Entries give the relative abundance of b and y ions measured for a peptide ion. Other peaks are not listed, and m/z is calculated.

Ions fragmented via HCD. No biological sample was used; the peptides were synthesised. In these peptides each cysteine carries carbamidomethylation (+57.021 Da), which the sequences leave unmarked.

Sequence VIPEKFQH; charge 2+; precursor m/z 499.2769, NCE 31
peak_mz 156.08; height 70; ann y1 / peak_mz 213.16; height 110; ann b2 / peak_mz 284.14; height 20; ann y2 /
peak_mz 393.20; height 999; ann y6(2+) / peak_mz 431.20; height 40; ann y3 / peak_mz 449.74; height 20; ann y7(2+) /
peak_mz 559.30; height 80; ann y4 / peak_mz 688.34; height 50; ann y5 / peak_mz 785.39; height 549; ann y6

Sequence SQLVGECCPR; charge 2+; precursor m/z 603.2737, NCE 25
peak_mz 216.10; height 669; ann b2 / peak_mz 272.17; height 50; ann y2 / peak_mz 329.18; height 609; ann b3 /
peak_mz 428.25; height 180; ann b4 / peak_mz 432.20; height 30; ann y3 / peak_mz 439.19; height 30; ann y7(2+) /
peak_mz 485.27; height 20; ann b5 / peak_mz 495.73; height 140; ann y8(2+) / peak_mz 592.23; height 110; ann y4 /
peak_mz 614.31; height 20; ann b6 / peak_mz 721.28; height 90; ann y5 / peak_mz 778.30; height 999; ann y6 /
peak_mz 877.37; height 549; ann y7 / peak_mz 990.45; height 430; ann y8

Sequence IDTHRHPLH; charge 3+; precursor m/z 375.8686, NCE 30
peak_mz 156.08; height 999; ann y1 / peak_mz 183.61; height 10; ann y3(2+) / peak_mz 229.12; height 50; ann b2 /
peak_mz 269.16; height 80; ann y2 / peak_mz 330.19; height 40; ann y5(2+) / peak_mz 366.21; height 160; ann y3 /
peak_mz 398.72; height 120; ann y6(2+) / peak_mz 429.22; height 70; ann b7(2+) / peak_mz 449.24; height 190; ann y7(2+) /
peak_mz 485.76; height 10; ann b8(2+) / peak_mz 503.27; height 20; ann y4 / peak_mz 506.76; height 420; ann y8(2+) /
peak_mz 623.33; height 10; ann b5 / peak_mz 659.37; height 60; ann y5 / peak_mz 760.38; height 20; ann b6 /
peak_mz 796.43; height 30; ann y6 / peak_mz 857.44; height 260; ann b7

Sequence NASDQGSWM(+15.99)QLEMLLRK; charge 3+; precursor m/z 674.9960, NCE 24
peak_mz 147.11; height 37; ann y1 / peak_mz 186.09; height 296; ann b2 / peak_mz 682.36; height 37; ann y10(2+) /
peak_mz 725.88; height 37; ann y11(2+) / peak_mz 754.39; height 259; ann y12(2+) / peak_mz 818.42; height 185; ann y13(2+) /
peak_mz 875.93; height 296; ann y14(2+) / peak_mz 919.45; height 999; ann y15(2+) / peak_mz 954.97; height 37; ann y16(2+)

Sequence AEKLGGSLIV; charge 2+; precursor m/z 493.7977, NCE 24
peak_mz 118.09; height 250; ann y1 / peak_mz 201.09; height 80; ann b2 / peak_mz 231.17; height 220; ann y2 /
peak_mz 329.18; height 20; ann b3 / peak_mz 378.72; height 200; ann b8(2+) / peak_mz 435.26; height 190; ann b9(2+) /
peak_mz 442.27; height 40; ann b4 / peak_mz 499.29; height 20; ann b5 / peak_mz 545.33; height 10; ann y6 /
peak_mz 643.34; height 70; ann b7 / peak_mz 658.41; height 20; ann y7 / peak_mz 756.43; height 999; ann b8 /
peak_mz 786.51; height 110; ann y8 / peak_mz 869.51; height 290; ann b9

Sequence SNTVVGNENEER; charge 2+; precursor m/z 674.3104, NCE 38
peak_mz 175.12; height 280; ann y1 / peak_mz 202.08; height 549; ann b2 / peak_mz 303.13; height 480; ann b3 /
peak_mz 304.16; height 210; ann y2 / peak_mz 402.20; height 70; ann b4 / peak_mz 433.20; height 40; ann y3 /
peak_mz 547.25; height 200; ann y4 / peak_mz 676.29; height 70; ann y5 / peak_mz 790.33; height 110; ann y6 /
peak_mz 847.35; height 969; ann y7 / peak_mz 946.42; height 999; ann y8 / peak_mz 1045.49; height 220; ann y9 /
peak_mz 1146.54; height 80; ann y10

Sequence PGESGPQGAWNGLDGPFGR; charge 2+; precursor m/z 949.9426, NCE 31
peak_mz 155.08; height 80; ann b2 / peak_mz 175.12; height 80; ann y1 / peak_mz 232.14; height 90; ann y2 /
peak_mz 284.12; height 200; ann b3 / peak_mz 371.16; height 120; ann b4 / peak_mz 379.21; height 10; ann y3 /
peak_mz 428.18; height 60; ann b5 / peak_mz 476.26; height 80; ann y4 / peak_mz 533.28; height 999; ann y5 /
peak_mz 648.31; height 160; ann y6 / peak_mz 653.29; height 120; ann b7 / peak_mz 710.31; height 20; ann b8 /
peak_mz 736.36; height 160; ann y14(2+) / peak_mz 761.39; height 40; ann y7 / peak_mz 764.87; height 50; ann y15(2+) /
peak_mz 781.35; height 120; ann b9 / peak_mz 808.38; height 50; ann y16(2+) / peak_mz 818.42; height 250; ann y8 /
peak_mz 901.42; height 10; ann y18(2+) / peak_mz 932.46; height 310; ann y9 / peak_mz 967.43; height 60; ann b10 /
peak_mz 1081.47; height 50; ann b11 / peak_mz 1118.54; height 320; ann y10 / peak_mz 1189.57; height 120; ann y11 /
peak_mz 1246.60; height 320; ann y12 / peak_mz 1366.60; height 120; ann b14 / peak_mz 1471.71; height 110; ann y14 /
peak_mz 1528.73; height 80; ann y15 / peak_mz 1615.76; height 20; ann y16

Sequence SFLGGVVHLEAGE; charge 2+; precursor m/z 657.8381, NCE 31
peak_mz 148.06; height 380; ann y1 / peak_mz 205.08; height 300; ann y2 / peak_mz 235.11; height 999; ann b2 /
peak_mz 276.12; height 120; ann y3 / peak_mz 348.19; height 140; ann b3 / peak_mz 405.21; height 40; ann b4 /
peak_mz 540.79; height 80; ann y11(2+) / peak_mz 655.30; height 210; ann y6 / peak_mz 754.37; height 160; ann y7 /
peak_mz 910.46; height 190; ann y9 / peak_mz 967.48; height 749; ann y10 / peak_mz 1039.56; height 110; ann b10 /
peak_mz 1080.57; height 430; ann y11 / peak_mz 1110.59; height 90; ann b11

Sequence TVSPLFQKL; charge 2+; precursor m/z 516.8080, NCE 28
peak_mz 132.10; height 20; ann y1 / peak_mz 201.12; height 490; ann b2 / peak_mz 260.20; height 80; ann y2 /
peak_mz 288.16; height 150; ann b3 / peak_mz 324.71; height 10; ann y5(2+) / peak_mz 373.23; height 180; ann y6(2+) /
peak_mz 388.26; height 60; ann y3 / peak_mz 416.75; height 230; ann y7(2+) / peak_mz 535.32; height 140; ann y4 /
peak_mz 648.41; height 80; ann y5 / peak_mz 745.46; height 380; ann y6 / peak_mz 832.49; height 999; ann y7 /
peak_mz 931.56; height 10; ann y8

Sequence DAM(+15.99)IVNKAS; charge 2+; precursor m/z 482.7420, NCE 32
peak_mz 106.05; height 190; ann y1 / peak_mz 177.09; height 110; ann y2 / peak_mz 187.07; height 330; ann b2 /
peak_mz 305.18; height 260; ann y3 / peak_mz 334.11; height 999; ann b3 / peak_mz 389.71; height 160; ann y7(2+) /
peak_mz 419.22; height 320; ann y4 / peak_mz 447.19; height 190; ann b4 / peak_mz 518.29; height 480; ann y5 /
peak_mz 546.26; height 220; ann b5 / peak_mz 631.38; height 300; ann y6 / peak_mz 778.41; height 110; ann y7